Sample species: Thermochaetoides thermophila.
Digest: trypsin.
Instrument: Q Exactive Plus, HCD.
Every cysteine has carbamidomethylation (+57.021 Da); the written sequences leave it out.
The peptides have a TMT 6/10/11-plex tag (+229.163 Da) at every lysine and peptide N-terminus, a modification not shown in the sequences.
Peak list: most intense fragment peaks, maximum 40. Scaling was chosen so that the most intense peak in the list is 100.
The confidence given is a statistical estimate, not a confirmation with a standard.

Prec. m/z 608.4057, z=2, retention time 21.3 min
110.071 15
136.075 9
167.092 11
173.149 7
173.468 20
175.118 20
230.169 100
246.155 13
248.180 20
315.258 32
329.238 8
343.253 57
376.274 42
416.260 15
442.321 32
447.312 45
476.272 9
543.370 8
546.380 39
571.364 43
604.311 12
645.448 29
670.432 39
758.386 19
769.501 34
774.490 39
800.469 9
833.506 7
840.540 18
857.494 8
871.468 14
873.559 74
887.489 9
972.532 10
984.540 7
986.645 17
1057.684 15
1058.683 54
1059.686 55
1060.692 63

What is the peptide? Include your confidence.
IVEVVAK
Estimated probability: 99%

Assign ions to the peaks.
230.169  whole tag
315.258  a1+
343.253  b1+
376.274  y1+
442.321  b2+
447.312  y2+
543.370  a3+
546.380  y3+
571.364  b3+
645.448  y4+
670.432  b4+
769.501  b5+
774.490  y5+
840.540  b6+
873.559  y6+

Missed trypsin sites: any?
It has none.